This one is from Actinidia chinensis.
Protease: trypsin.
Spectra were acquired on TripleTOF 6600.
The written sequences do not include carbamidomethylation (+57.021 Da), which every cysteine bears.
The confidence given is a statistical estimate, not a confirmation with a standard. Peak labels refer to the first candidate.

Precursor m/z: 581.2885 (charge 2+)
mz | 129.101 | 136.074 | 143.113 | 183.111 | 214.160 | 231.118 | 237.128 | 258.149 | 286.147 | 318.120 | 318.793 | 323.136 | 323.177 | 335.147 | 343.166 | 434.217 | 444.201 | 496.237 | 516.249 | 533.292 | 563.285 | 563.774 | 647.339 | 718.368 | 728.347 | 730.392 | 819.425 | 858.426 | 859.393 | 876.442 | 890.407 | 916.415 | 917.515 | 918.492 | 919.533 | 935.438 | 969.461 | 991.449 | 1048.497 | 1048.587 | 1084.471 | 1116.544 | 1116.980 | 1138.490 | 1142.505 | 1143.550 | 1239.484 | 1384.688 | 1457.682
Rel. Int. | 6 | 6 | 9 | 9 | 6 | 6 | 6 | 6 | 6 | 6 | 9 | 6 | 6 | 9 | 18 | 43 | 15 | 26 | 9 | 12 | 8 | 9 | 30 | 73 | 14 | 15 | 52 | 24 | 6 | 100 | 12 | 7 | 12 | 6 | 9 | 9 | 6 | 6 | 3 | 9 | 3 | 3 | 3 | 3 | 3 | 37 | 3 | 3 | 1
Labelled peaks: 335.147: y2; 434.217: y3; 533.292: y4; 647.339: y5; 718.368: y6; 819.425: y7; 876.442: y8; 343.166: b4; 444.201: b5; 728.347: b8; 318.120: y2-NH3; 858.426: y8-H2O; 859.393: y8-NH3; 969.461: b10-H2O; 258.149: a3
Shortlist:
1) GDIGTANVVCR (0.99)
Chemical formula: C46H80N16O17S; Precursor error: +1.4 ppm; Explained intensity: 60%; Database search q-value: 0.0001; Measured neutral mass: 1160.562 Da